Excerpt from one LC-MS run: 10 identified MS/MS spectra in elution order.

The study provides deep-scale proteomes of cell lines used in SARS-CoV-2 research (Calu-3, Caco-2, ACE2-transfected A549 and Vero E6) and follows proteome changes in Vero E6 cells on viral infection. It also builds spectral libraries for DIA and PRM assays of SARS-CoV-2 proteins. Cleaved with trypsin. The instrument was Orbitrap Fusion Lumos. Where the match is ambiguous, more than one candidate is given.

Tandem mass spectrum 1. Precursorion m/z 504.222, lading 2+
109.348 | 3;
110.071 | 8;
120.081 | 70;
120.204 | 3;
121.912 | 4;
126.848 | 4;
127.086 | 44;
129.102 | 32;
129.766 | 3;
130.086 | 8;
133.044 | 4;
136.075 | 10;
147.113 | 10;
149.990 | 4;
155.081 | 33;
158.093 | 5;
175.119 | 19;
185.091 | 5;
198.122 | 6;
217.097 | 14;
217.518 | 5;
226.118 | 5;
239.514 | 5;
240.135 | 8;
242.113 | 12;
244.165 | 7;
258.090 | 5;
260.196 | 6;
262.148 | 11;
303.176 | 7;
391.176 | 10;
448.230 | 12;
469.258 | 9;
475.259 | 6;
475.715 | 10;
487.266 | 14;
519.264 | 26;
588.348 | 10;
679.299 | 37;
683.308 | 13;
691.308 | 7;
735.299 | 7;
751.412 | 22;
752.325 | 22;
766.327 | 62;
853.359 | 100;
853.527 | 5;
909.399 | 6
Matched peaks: 175.12 y1 +R, 262.15 y2 +S, 448.23 y3 +W, 519.26 y4 +A, 679.30 y5 +C(cam), 766.33 y6 +S, 853.36 y7 +S, 475.72 y8++ +P, 155.08 b2 +GP, 242.11 b3 +S, 158.09 y1-NH3, 127.09 a2, 185.09 PS internal, 133.04 imm C(cam)
Best match: GPSSC(cam)AWSR (near certain, 99%)
Modifications: carbamidomethylation on C5 | Chemical formula: C41H62N14O14S | Residues the ladder does not order: none

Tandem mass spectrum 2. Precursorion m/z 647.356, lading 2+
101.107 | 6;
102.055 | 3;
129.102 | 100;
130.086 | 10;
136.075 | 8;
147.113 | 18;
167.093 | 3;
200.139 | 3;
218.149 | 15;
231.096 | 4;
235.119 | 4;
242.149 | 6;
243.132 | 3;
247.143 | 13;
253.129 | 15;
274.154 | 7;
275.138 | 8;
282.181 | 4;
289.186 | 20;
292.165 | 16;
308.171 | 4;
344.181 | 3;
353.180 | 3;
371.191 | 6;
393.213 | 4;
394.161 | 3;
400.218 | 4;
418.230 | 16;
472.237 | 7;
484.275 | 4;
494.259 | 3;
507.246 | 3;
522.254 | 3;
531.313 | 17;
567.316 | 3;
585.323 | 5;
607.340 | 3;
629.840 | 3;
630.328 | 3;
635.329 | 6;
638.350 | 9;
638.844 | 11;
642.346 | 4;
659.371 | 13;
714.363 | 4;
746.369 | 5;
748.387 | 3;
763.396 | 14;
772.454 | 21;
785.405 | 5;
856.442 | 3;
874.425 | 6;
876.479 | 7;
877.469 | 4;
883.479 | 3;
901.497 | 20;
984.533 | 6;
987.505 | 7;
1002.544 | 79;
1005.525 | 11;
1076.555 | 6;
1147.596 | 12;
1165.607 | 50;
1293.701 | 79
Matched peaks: 147.11 y1 +K, 218.15 y2 +A, 289.19 y3 +A, 418.23 y4 +E, 531.31 y5 +L, 659.37 y6 +Q, 772.45 y7 +L, 901.50 y8 +E, 1002.54 y9 +T, 1165.61 y10 +Y, 292.17 b2 +KY, 393.21 b3 +T, 522.25 b4 +E, 763.40 b6 +LQ, 876.48 b7 +L, 1005.53 b8 +E, 1076.56 b9 +A, 1147.60 b10 +A, 129.10 y1-H2O, 130.09 y1-NH3, 200.14 y2-H2O, 400.22 y4-H2O, 642.35 y6-NH3, 883.48 y8-H2O, 984.53 y9-H2O, 274.15 b2-H2O, 275.14 b2-NH3, 746.37 b6-NH3, 987.51 b8-H2O, 494.26 b8-H2O++, 101.11 a1, 638.35 parent-H2O++, 638.84 parent-NH3++, 1293.70 parent, 231.10 TE internal, 242.15 LQ internal, 243.13 EL internal, 344.18 TEL internal, 353.18 ELQ-H2O internal, 371.19 ELQ internal, 394.16 YTE internal, 472.24 TELQ internal, 484.28 ELQL internal, 507.25 YTEL internal, 102.06 imm E, 136.08 imm Y
Best match: KYTELQLEAAK (near certain, 99%)
Modifications: none | Chemical formula: C58H96N14O19 | Residues the ladder does not order: none

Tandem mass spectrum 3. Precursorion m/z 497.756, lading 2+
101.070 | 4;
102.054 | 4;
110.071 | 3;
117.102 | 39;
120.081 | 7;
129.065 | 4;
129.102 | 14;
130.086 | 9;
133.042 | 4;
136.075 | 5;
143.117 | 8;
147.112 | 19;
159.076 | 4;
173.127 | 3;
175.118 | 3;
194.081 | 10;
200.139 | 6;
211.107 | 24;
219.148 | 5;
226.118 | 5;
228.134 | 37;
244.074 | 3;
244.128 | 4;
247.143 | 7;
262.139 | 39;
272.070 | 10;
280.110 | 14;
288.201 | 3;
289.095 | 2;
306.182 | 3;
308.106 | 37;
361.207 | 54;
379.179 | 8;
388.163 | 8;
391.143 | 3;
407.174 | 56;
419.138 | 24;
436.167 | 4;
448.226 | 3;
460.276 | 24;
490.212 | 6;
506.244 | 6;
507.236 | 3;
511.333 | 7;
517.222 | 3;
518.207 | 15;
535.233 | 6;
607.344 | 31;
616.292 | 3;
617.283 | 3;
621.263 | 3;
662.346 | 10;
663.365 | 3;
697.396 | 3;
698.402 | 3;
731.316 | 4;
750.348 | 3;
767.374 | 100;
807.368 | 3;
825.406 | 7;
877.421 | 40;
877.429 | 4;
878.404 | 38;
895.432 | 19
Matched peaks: 147.11 y1 +K, 262.14 y2 +D, 361.21 y3 +V, 460.28 y4 +V, 607.34 y5 +F, 767.37 y6 +C(cam), 895.43 y7 +Q, 228.13 b2 +VQ, 388.16 b3 +C(cam), 535.23 b4 +F, 129.10 y1-H2O, 130.09 y1-NH3, 244.13 y2-H2O, 750.35 y6-NH3, 877.42 y7-H2O, 878.40 y7-NH3, 211.11 b2-NH3, 517.22 b4-H2O, 518.21 b4-NH3, 616.29 b5-H2O, 200.14 a2, 507.24 a4, 219.15 FV-CO internal, 247.14 FV internal, 280.11 C(cam)F-CO internal, 289.10 QC(cam) internal, 308.11 C(cam)F internal, 407.17 C(cam)FV internal, 436.17 QC(cam)F internal, 506.24 C(cam)FVV internal, 101.07 imm Q, 120.08 imm F, 133.04 imm C(cam)
Best match: VQC(cam)FVVDK (near certain, 99%)
Modifications: carbamidomethylation on C3 | Chemical formula: C44H71N11O13S | Residues the ladder does not order: none

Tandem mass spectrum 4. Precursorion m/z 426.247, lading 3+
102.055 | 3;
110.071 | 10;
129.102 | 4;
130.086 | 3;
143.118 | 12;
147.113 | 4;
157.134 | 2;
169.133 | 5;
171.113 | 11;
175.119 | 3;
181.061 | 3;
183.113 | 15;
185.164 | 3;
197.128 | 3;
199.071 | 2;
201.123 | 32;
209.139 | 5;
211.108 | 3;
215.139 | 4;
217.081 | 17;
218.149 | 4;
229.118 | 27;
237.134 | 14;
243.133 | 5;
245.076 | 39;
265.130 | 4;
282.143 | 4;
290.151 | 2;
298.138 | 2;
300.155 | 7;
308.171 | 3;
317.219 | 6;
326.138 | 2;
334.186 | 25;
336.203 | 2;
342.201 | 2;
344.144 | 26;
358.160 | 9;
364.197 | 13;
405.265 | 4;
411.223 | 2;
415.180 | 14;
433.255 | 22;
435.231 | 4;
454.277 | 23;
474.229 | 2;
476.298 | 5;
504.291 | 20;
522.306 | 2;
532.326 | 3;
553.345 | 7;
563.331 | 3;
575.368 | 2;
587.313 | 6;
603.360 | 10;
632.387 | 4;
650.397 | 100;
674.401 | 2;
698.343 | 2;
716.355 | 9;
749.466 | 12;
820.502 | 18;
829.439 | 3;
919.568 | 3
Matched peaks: 147.11 y1 +K, 218.15 y2 +A, 317.22 y3 +V, 454.28 y4 +H, 553.35 y5 +V, 650.40 y6 +P, 749.47 y7 +V, 820.50 y8 +A, 919.57 y9 +V, 229.12 b2 +ID, 358.16 b3 +E, 129.10 y1-H2O, 130.09 y1-NH3, 211.11 b2-H2O, 201.12 a2, 143.12 VA-CO internal, 169.13 VP-CO internal, 171.11 VA internal, 197.13 VP internal, 209.14 VH-CO internal, 217.08 DE-CO internal, 237.13 VH internal, 245.08 DE internal, 282.14 EVA-H2O internal, 300.16 EVA internal, 308.17 HVA internal, 334.19 PVH internal, 336.20 VHV internal, 344.14 DEV internal, 415.18 DEVA internal, 433.26 VPVH internal, 504.29 PVHVA internal, 102.06 imm E, 110.07 imm H
Best match: IDEVAVPVHVAK (near certain, 99%)
Modifications: none | Chemical formula: C58H97N15O17 | Residues the ladder does not order: I1-D2

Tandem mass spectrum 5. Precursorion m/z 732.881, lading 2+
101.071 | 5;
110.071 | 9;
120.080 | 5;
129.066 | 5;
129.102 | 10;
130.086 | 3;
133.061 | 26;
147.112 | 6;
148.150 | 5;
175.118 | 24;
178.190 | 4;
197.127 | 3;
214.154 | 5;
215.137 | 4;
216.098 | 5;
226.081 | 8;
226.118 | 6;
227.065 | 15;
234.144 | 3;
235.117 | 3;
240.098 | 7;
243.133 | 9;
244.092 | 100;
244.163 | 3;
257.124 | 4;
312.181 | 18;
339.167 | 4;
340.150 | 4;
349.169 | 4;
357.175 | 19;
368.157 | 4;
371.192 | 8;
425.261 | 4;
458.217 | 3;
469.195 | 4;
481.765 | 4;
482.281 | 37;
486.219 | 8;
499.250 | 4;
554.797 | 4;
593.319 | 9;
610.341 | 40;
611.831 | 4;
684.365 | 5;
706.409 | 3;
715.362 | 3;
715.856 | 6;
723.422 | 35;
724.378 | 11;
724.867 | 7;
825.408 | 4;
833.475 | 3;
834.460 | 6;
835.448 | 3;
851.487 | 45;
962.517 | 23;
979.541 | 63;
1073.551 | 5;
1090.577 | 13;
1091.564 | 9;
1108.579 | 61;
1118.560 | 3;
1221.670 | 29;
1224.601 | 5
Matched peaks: 175.12 y1 +R, 312.18 y2 +H, 425.26 y3 +L, 482.28 y4 +G, 610.34 y5 +Q, 723.42 y6 +L, 851.49 y7 +Q, 979.54 y8 +Q, 1108.58 y9 +E, 554.80 y9++, 1221.67 y10 +L, 244.09 b2 +DQ, 357.18 b3 +L, 486.22 b4 +E, 593.32 y5-NH3, 834.46 y7-NH3, 962.52 y8-NH3, 481.77 y8-NH3++, 1090.58 y9-H2O, 1091.56 y9-NH3, 226.08 b2-H2O, 227.07 b2-NH3, 339.17 b3-H2O, 340.15 b3-NH3, 469.20 b4-NH3, 216.10 a2, 215.14 LE-CO internal, 243.13 LE internal, 257.12 QQ internal, 371.19 QLE internal, 499.25 QLEQ internal, 101.07 imm Q, 110.07 imm H
Best match: DQLEQQLQGLHR (near certain, 99%)
Modifications: none | Chemical formula: C61H101N21O21 | Residues the ladder does not order: D1-Q2

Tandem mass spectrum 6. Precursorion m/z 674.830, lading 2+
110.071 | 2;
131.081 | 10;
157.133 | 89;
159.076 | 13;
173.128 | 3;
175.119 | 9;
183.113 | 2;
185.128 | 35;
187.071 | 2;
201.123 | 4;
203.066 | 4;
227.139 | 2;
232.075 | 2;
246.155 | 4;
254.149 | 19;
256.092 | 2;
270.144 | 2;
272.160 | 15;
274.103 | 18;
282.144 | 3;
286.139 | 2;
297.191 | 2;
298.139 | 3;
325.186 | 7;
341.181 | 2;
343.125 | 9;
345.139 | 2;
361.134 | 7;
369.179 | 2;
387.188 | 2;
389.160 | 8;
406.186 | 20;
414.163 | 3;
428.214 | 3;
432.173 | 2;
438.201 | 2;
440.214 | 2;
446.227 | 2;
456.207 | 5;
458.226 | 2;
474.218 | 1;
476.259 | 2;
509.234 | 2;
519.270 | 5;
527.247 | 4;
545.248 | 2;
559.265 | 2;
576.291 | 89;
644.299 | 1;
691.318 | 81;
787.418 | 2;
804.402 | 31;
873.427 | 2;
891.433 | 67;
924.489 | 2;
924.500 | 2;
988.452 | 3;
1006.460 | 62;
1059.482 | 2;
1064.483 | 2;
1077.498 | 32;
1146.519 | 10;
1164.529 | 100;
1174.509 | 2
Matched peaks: 175.12 y1 +R, 246.16 y2 +A, 406.19 y3 +C(cam), 519.27 y4 +I, 576.29 y5 +G, 691.32 y6 +D, 804.40 y7 +I, 891.43 y8 +S, 1006.46 y9 +D, 1077.50 y10 +A, 1164.53 y11 +S, 185.13 b2 +AI, 272.16 b3 +S, 458.23 b5 +AD, 389.16 y3-NH3, 559.27 y5-NH3, 873.43 y8-H2O, 988.45 y9-H2O, 1059.48 y10-H2O, 1146.52 y11-H2O, 254.15 b3-H2O, 325.19 b4-H2O, 440.21 b5-H2O, 527.25 b6-H2O, 157.13 a2, 131.08 SA-CO internal, 159.08 SA internal, 173.13 IS-CO internal, 183.11 IS-H2O internal, 187.07 AD internal, 201.12 IS internal, 203.07 DS internal, 232.08 C(cam)A internal, 256.09 SAD-H2O internal, 274.10 SAD internal, 286.14 IDG internal, 361.13 SADS internal, 387.19 ISAD internal
Best match: AISADSIDGIC(cam)AR (near certain, 99%)
Modifications: carbamidomethylation on C11 | Chemical formula: C54H93N17O21S | Residues the ladder does not order: A1-I2

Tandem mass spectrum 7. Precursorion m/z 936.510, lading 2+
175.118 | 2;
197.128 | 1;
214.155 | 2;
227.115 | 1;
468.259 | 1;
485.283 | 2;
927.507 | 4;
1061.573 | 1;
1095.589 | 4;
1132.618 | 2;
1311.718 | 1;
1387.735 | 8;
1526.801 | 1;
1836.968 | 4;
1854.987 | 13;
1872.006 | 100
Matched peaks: 175.12 y1 +R, 1061.57 y10, 1132.62 y11 +A, 1387.74 y14 +PSA, 485.28 b4, 1095.59 b11, 1526.80 y15-NH3, 468.26 b4-NH3, 214.16 a2, 927.51 parent-H2O++, 1872.01 parent
Best match: QISRPSAAGINLMIGSTR (very likely, 90%)
Modifications: none | Chemical formula: C78H138N26O25S | Residues the ladder does not order: Q1-R4, P5-A7, G9-N11, L12-T17

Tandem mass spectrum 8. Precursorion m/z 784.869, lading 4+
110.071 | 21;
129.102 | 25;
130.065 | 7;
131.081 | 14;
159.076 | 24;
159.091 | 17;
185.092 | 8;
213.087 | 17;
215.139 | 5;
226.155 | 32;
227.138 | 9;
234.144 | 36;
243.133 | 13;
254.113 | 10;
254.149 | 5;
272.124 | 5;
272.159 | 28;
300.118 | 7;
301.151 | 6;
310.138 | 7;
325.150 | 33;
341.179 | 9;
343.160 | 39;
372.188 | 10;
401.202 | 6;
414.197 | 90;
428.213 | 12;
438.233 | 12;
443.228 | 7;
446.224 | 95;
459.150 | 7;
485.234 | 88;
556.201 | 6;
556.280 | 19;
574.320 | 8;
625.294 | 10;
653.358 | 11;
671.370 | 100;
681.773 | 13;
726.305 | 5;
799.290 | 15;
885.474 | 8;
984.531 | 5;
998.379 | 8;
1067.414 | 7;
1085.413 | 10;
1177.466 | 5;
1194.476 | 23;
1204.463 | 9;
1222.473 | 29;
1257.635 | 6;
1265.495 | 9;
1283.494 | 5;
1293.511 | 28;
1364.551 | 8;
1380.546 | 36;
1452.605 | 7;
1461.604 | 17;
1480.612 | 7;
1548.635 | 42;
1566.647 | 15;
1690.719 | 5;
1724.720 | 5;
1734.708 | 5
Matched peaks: 234.14 y2 +SK, 446.22 y4 +PD, 574.32 y5 +K, 671.37 y6 +P, 885.47 y8 +VD, 984.53 y9 +V, 1257.64 y11 +SW, 159.08 b2 +SA, 272.16 b3 +L, 401.20 b4 +E, 129.10 y1-H2O, 428.21 y4-H2O, 653.36 y6-H2O, 254.15 b3-H2O, 131.08 a2, 300.12 PDS internal, 310.14 PPD internal, 341.18 DPK internal, 438.23 DPKP internal, 459.15 PDMD internal, 556.20 PPDMD internal, 110.07 imm H, 159.09 imm W
Best match: SALEPPDMDQDAQSHASVSWVVDPKPDSK (very likely, 90%)
Modifications: none | Chemical formula: C134H206N36O49S | Residues the ladder does not order: S1-A2, P5-V18, S19-W20, V22-D23, P26-D27, S28-K29

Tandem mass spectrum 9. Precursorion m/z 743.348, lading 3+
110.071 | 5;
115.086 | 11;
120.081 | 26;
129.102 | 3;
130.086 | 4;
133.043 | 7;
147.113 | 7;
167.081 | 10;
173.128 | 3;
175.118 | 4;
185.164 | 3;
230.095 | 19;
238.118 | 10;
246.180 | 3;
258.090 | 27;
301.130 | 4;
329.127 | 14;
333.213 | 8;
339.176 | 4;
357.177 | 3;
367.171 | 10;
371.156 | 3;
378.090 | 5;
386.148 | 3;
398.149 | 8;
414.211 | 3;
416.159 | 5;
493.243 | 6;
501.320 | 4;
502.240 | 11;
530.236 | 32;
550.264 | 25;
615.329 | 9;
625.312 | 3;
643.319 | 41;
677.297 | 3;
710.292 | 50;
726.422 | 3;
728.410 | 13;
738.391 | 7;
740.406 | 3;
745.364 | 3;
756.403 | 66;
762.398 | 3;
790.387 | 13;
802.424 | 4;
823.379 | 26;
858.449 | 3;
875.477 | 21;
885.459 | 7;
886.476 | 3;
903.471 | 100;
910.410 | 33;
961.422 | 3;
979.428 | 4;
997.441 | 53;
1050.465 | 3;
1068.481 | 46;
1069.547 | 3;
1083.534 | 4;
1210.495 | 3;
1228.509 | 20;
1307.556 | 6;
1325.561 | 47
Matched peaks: 147.11 y1 +K, 246.18 y2 +V, 333.21 y3 +S, 493.24 y4 +C(cam), 550.26 y5 +G, 710.29 y6 +C(cam), 823.38 y7 +L, 910.41 y8 +S, 997.44 y9 +S, 1068.48 y10 +A, 1228.51 y11 +C(cam), 1325.56 y12 +P, 367.17 b4, 530.24 b5 +Y, 643.32 b6 +I, 756.40 b7 +L, 903.47 b8 +F, 129.10 y1-H2O, 130.09 y1-NH3, 238.12 y4-H2O++, 979.43 y9-H2O, 1050.47 y10-H2O, 1210.50 y11-H2O, 1307.56 y12-H2O, 625.31 b6-H2O, 738.39 b7-H2O, 885.46 b8-H2O, 339.18 a4, 502.24 a5, 728.41 a7, 875.48 a8, 230.10 PC(cam)-CO internal, 258.09 PC(cam) internal, 301.13 HY internal, 329.13 PC(cam)A internal, 378.09 C(cam)GC(cam) internal, 414.21 HYI internal, 416.16 PC(cam)AS internal, 110.07 imm H, 120.08 imm F, 133.04 imm C(cam)
Best match: TGAHYILFPC(cam)ASSLC(cam)GC(cam)SVK (near certain, 99%)
Modifications: carbamidomethylation on C10, carbamidomethylation on C15 and carbamidomethylation on C17 | Chemical formula: C96H150N26O29S3 | Residues the ladder does not order: T1-H4

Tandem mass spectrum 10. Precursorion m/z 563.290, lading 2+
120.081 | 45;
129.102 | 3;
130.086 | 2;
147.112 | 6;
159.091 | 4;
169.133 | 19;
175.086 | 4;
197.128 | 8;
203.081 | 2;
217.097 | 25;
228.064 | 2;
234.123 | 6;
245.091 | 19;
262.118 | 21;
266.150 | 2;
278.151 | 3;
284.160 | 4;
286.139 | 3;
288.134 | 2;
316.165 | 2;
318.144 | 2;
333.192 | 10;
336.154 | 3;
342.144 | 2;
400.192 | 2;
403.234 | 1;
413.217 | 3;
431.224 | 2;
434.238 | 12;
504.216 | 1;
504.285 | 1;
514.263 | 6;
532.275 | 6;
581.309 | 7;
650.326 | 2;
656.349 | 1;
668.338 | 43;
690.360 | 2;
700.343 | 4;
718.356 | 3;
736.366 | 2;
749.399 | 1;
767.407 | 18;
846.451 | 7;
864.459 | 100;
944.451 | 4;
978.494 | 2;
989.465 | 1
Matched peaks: 147.11 y1 +K, 333.19 y2 +W, 434.24 y3 +T, 581.31 y4 +F, 668.34 y5 +S, 767.41 y6 +V, 864.46 y7 +P, 978.49 y8 +N, 262.12 b2 +FN, 129.10 y1-H2O, 130.09 y1-NH3, 316.17 y2-NH3, 650.33 y5-H2O, 749.40 y6-H2O, 846.45 y7-H2O, 245.09 b2-NH3, 342.14 b3-NH3, 234.12 a2, 169.13 PV-CO internal, 197.13 PV internal, 266.15 PVS-H2O internal, 284.16 PVS internal, 288.13 TW internal, 318.14 SFT-H2O internal, 336.15 SFT internal, 431.22 PVSF internal, 532.28 PVSFT internal, 718.36 PVSFTW internal, 120.08 imm F, 159.09 imm W
Best match: FNPVSFTWK (near certain, 99%)
Modifications: none | Chemical formula: C56H76N12O13 | Residues the ladder does not order: none